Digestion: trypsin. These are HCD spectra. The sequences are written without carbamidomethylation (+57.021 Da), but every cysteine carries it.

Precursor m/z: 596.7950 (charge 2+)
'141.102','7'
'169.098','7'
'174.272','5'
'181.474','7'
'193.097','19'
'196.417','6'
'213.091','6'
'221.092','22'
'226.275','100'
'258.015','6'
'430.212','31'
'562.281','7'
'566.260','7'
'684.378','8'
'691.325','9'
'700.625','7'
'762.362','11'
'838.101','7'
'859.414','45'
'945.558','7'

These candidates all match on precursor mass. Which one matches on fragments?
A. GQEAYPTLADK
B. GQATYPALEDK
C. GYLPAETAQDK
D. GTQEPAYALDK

C fits best.

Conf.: near certain
Explained peaks: 562.281 is y5 | 691.325 is y6 | 762.362 is y7 | 859.414 is y8 | 430.212 is y8++ | 221.092 is b2 | 193.097 is a2 | 141.102 is internal PA-CO | 169.098 is internal PA